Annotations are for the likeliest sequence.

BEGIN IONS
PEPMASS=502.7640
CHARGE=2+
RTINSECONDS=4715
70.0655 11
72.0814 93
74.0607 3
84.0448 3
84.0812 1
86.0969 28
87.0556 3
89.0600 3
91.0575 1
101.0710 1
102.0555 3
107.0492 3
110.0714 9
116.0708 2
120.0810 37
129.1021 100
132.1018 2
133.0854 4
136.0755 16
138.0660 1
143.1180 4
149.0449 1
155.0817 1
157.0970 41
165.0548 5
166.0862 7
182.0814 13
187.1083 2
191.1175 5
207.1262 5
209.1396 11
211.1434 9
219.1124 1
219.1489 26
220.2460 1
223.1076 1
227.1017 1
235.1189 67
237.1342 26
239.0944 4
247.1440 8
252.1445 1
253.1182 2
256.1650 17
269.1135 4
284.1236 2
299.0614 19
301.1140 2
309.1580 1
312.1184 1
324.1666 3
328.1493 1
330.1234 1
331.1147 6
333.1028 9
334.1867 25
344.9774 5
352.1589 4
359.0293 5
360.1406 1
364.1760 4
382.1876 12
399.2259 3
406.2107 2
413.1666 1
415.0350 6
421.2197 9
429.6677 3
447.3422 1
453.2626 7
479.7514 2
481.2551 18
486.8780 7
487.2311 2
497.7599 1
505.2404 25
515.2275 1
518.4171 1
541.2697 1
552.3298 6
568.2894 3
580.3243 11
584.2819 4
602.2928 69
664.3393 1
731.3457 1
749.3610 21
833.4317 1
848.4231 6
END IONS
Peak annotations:
182.08 y(1) +Y
269.11 y(2) +S
505.24 y(4) +HV
602.29 y(5) +P
749.36 y(6) +F
848.42 y(7) +V
157.10 b(2) +GV
256.17 b(3) +V
487.23 y(4)-H2O
584.28 y(5)-H2O
731.35 y(6)-H2O
129.10 a(2)
187.11 internal VS
209.14 internal HV-CO
219.15 internal VF-CO
235.12 internal PH
237.13 internal HV
247.14 internal VF
324.17 internal HVS
334.19 internal PHV
382.19 internal FPH
421.22 internal PHVS
481.26 internal VFPH
70.07 imm P
72.08 imm V
110.07 imm H
120.08 imm F
136.08 imm Y
Peptide call: GVVFPHVSY
Chance of being right: 99%
Molecular formula: C49H69N11O12; Precursor mass error: +0.7 ppm; Bonds covered: 6 of 8; Protein match: HEAT repeat-containing protein 5B (HEATR5B, Q9P2D3); Protein positions: 789-797; Measured neutral mass: 1003.513 Da

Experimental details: The sample derives from Homo sapiens. The sample: extract: MHC class I immunoprecipitated peptides. There was no protease digestion in this experiment. The peptides were measured on orbitrap.